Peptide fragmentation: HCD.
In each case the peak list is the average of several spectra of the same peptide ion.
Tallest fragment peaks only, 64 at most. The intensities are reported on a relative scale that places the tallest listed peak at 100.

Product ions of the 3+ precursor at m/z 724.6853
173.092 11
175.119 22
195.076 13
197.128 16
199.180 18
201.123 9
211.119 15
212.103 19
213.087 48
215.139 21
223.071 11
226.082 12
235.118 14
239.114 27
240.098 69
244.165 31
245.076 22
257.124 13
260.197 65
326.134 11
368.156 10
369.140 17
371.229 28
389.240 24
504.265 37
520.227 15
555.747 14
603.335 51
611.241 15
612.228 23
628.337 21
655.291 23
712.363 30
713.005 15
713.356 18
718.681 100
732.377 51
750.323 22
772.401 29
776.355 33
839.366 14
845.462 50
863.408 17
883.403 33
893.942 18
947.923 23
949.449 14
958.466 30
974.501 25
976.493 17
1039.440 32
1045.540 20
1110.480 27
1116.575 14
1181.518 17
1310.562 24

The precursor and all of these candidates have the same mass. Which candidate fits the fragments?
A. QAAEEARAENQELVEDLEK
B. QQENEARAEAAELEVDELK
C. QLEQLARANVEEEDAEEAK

B fits best.

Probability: 99%
Marked peaks:
239.11: b2-H2O
240.10: b2-NH3
245.08: internal DE
257.12: b2
260.20: y2
368.16: b3-H2O
369.14: b3-NH3
371.23: y3-H2O
389.24: y3
504.27: y4
520.23: b9-NH3 2+
555.75: b10-NH3 2+
603.34: y5
611.24: b5-H2O
612.23: b5-NH3
655.29: b12-H2O 2+
718.68: precursor-H2O 3+
732.38: y6
772.40: y14 2+
776.36: b14-H2O 2+
839.37: b7-NH3
845.46: y7
883.40: b16-H2O 2+
893.94: y16 2+
947.92: b17-H2O 2+
958.47: y17 2+
974.50: y8
1039.44: b9-NH3
1045.54: y9
1110.48: b10-NH3
1116.58: y10
1181.52: b11-NH3
1310.56: b12-NH3